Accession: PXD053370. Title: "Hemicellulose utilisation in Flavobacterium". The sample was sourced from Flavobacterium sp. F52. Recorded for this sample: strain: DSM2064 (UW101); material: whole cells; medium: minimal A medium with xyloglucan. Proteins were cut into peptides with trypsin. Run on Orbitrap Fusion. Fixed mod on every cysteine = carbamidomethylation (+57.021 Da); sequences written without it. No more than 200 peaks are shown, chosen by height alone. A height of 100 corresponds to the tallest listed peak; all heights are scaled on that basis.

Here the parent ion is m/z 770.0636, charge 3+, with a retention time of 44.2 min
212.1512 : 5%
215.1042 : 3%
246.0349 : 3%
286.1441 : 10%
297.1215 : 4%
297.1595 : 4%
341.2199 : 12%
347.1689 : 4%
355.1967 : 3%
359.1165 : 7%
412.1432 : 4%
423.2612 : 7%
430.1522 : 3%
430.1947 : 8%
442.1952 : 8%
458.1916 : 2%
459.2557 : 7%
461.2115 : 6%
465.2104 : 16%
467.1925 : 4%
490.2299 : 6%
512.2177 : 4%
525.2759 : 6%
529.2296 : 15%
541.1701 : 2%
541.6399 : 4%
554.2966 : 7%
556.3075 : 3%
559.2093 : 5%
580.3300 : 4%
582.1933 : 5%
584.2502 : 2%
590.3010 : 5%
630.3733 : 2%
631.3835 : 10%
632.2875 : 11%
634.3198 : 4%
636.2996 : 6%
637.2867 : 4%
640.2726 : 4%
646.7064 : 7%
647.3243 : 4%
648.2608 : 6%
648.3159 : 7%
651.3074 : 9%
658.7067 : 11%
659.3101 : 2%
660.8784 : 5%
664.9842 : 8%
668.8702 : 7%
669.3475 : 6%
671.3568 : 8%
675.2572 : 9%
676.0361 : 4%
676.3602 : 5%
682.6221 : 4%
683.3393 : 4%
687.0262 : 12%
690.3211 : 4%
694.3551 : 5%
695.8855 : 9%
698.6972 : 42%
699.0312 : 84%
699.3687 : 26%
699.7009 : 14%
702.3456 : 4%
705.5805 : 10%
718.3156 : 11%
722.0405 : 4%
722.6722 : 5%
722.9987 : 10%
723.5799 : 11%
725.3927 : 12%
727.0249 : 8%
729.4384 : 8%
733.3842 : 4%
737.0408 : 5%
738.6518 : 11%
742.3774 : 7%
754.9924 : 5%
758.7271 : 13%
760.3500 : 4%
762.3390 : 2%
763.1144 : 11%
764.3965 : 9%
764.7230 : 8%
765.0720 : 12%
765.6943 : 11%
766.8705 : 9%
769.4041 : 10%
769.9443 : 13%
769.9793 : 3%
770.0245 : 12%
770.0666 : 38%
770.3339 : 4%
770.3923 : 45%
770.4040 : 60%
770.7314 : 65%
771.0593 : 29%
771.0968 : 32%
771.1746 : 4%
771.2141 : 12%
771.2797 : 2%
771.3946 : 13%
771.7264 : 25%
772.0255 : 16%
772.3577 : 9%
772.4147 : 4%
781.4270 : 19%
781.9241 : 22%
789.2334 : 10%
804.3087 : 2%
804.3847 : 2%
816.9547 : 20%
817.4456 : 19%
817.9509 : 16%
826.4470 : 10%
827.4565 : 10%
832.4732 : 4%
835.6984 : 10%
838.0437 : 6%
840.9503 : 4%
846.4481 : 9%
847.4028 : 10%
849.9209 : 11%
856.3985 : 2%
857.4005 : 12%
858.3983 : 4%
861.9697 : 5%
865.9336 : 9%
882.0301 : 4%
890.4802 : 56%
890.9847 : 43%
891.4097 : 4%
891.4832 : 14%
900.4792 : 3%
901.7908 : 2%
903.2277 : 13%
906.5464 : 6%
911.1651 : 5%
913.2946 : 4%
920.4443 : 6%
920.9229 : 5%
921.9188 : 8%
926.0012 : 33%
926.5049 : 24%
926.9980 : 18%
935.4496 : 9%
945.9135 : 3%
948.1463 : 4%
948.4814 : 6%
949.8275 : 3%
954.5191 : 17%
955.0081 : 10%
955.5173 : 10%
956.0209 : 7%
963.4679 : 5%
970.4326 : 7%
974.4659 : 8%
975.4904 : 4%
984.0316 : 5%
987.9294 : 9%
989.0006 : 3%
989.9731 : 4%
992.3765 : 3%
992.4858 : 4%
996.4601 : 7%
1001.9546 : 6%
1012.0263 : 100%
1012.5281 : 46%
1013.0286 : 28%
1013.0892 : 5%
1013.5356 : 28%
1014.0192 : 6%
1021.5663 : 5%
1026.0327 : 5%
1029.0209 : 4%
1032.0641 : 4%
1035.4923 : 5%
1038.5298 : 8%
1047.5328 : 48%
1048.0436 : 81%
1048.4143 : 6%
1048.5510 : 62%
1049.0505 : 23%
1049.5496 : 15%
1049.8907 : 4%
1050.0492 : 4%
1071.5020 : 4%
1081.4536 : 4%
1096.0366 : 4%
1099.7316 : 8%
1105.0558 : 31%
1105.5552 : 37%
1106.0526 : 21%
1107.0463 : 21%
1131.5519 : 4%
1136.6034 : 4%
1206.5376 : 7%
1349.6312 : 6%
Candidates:
1. VDAN[Deamidated]GAFALNEALDKLNQLYK [0.98]
Mods: deamidation on N4
Formula: C103H162N26O34
Calculated monoisotopic mass: 2307.1747 Da
Precursor error: -2.5 ppm
Share of listed intensity explained: 51%
Bonds covered: 12 of 20
Neutral mass: 2307.169 Da
Fragment annotation:
215.1042: b2
286.1441: b3
347.1689: GAFA internal
423.2612: y3
430.1947: a5
458.1916: b5
529.2296: b6
698.6972: y19 3+
699.0312: y19 3+ 13C
699.3687: y19 3+ 13C2
699.7009: y19 3+ 13C3
737.0408: y20 3+
764.3965: parent-NH3 3+
770.0666: parent 3+
770.4040: parent 3+ 13C
770.7314: parent 3+ 13C2
771.0593: parent 3+ 13C3
772.4147: y13-H2O 2+
781.4270: y13 2+
781.9241: y13 2+ 13C
816.9547: y14 2+
890.4802: y15 2+
890.9847: y15 2+ 13C
891.4832: y15 2+ 13C2
906.5464: y7
926.0012: y16 2+
926.5049: y16 2+ 13C
954.5191: y17 2+
974.4659: b10
1012.0263: y18 2+
1012.5281: y18 2+ 13C
1013.0286: y18 2+ 13C2
1013.5356: y18 2+ 13C3
1021.5663: y8
1038.5298: y19-H2O 2+
1047.5328: y19 2+
1048.0436: y19 2+ 13C
1048.5510: y19 2+ 13C2
1049.0505: y19 2+ 13C3
1096.0366: y20-H2O 2+
1105.0558: y20 2+
1105.5552: y20 2+ 13C
1106.0526: y20 2+ 13C2